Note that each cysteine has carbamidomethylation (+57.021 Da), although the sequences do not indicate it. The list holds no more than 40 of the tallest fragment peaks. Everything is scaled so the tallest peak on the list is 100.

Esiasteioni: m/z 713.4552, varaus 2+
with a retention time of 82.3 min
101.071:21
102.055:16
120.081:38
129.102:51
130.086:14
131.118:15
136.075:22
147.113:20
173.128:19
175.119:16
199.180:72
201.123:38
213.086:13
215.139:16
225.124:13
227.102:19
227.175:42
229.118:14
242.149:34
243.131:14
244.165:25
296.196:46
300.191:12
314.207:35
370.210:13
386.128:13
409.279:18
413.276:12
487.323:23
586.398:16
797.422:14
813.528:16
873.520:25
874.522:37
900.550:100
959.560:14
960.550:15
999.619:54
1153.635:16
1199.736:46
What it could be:
- LLSLVSVQVGGIIK (0.99)
Mods: none
Chemical formula: C66H120N16O18
Calculated mass: 1424.8967 Da
Mass error: -0.6 ppm
Bonds covered: 6 of 13
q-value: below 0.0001
Neutral mass: 1424.896 Da
Interpreted peaks:
101.071:21 (immonium Q)
102.055:16 (?)
120.081:38 (?)
129.102:51 (y1-H2O)
130.086:14 (y1-NH3)
131.118:15 (?)
136.075:22 (?)
147.113:20 (y1)
173.128:19 (internal-LS-CO)
175.119:16 (?)
199.180:72 (a2)
201.123:38 (internal-LS)
213.086:13 (?)
215.139:16 (?)
225.124:13 (?)
227.102:19 (?)
227.175:42 (b2)
229.118:14 (?)
242.149:34 (?)
243.131:14 (?)
244.165:25 (?)
296.196:46 (b3-H2O)
300.191:12 (internal-SLV)
314.207:35 (b3)
370.210:13 (?)
386.128:13 (?)
409.279:18 (b4-H2O)
413.276:12 (y4-NH3)
487.323:23 (y5)
586.398:16 (?)
797.422:14 (?)
813.528:16 (?)
873.520:25 (?)
874.522:37 (?)
900.550:100 (y9)
959.560:14 (?)
960.550:15 (?)
999.619:54 (y10)
1153.635:16 (?)
1199.736:46 (y12)

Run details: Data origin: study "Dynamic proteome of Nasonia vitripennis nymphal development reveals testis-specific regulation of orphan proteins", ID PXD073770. The sample material stems from Nasonia vitripennis. The digestion used trypsin. Recorded on Q Exactive HF.